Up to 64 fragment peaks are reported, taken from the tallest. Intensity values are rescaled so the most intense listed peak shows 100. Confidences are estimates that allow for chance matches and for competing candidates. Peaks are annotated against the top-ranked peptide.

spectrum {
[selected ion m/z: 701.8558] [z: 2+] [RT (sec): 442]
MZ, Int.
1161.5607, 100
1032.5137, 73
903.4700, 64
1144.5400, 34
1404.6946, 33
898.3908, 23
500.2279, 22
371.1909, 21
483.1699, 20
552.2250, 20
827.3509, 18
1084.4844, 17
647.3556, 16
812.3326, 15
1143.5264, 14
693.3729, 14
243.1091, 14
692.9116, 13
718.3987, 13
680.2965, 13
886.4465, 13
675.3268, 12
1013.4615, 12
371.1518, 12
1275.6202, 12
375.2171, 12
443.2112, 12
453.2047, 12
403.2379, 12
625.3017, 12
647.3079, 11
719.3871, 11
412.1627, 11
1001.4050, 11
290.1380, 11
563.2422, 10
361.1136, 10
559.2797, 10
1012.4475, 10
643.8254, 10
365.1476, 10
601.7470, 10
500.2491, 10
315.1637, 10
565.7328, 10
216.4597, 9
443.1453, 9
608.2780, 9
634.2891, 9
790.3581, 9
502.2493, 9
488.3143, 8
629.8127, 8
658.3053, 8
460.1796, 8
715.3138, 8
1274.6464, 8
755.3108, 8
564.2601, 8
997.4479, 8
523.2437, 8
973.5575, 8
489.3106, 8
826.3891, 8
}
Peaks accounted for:
- 371.1909: b3
- 375.2171: y3
- 443.2112: internal-LEEA
- 488.3143: y4
- 500.2279: b4
- 718.3987: y6
- 886.4465: y8-NH3
- 898.3908: b8-NH3
- 903.4700: y8
- 1032.5137: y9
- 1144.5400: y10-NH3
- 1161.5607: y10
- 1274.6464: y11
Best candidate: [+57.0215]-ALEEANTELEVK (0.90)
PTMs: carbamidomethylation on the N-terminus; Monoisotopic mass: 1401.6987 Da; Explained intensity: 41%; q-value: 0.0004; Neutral mass: 1401.697 Da; Order not shown by the fragments: A5-N6, T7-E8, E10-K12

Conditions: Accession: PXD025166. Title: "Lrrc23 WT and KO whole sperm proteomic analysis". The sample comes from Mus musculus. Conditions of this sample: material: sperm; genotype: Lrrc23 knockout; extract: urea lysate, trypsin digest. Proteins were cut into peptides with trypsin. Instrument = timsTOF Pro.